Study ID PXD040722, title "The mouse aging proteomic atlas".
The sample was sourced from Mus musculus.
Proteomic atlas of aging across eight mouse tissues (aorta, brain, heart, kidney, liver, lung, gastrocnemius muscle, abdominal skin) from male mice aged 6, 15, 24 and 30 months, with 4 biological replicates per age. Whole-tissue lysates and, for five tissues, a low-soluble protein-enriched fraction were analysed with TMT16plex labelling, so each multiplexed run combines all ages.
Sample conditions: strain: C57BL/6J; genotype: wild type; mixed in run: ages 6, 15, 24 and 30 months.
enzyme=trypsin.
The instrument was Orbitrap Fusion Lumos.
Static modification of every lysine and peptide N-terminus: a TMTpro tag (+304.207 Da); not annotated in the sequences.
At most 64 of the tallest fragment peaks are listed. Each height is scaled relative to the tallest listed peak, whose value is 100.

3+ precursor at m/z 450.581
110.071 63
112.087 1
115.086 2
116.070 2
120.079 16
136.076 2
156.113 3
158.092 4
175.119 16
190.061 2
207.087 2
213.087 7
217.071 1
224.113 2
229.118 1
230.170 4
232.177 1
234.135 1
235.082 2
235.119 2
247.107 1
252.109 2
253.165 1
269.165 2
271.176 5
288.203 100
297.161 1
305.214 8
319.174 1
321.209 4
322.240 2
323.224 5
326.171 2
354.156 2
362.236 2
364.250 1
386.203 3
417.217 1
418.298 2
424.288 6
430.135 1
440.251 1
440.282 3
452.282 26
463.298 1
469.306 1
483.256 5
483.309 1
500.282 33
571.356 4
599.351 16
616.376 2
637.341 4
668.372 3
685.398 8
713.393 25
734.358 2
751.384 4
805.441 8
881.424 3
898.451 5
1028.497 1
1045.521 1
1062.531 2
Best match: FFNHPDLR [confident, 99%]
Elemental formula: C57[13C]7H93N15[15N]2O15; Matched intensity: 84%; Bond coverage: 6 of 7; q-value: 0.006
Fragment annotation:
- 110.071: imm H
- 112.087: imm R-NH3
- 120.079: imm F
- 158.092: y1-NH3+
- 175.119: y1+
- 213.087: int(PD)
- 224.113: int(NH-CO)
- 229.118: int(DL)
- 235.119: int(HP)
- 252.109: int(NH)
- 271.176: y2-NH3+
- 288.203: y2+
- 305.214: whole tag
- 319.174: y5++
- 326.171: int(PDL)
- 386.203: y3-NH3+
- 417.217: b4-NH3++
- 424.288: a1+
- 452.282: b1+
- 483.256: y4-NH3+
- 500.282: y4+
- 571.356: a2+
- 599.351: b2+
- 637.341: y5+
- 685.398: a3+
- 713.393: b3+
- 734.358: y6-NH3+
- 751.384: y6+
- 881.424: y7-NH3+
- 898.451: y7+
- 1062.531: b6+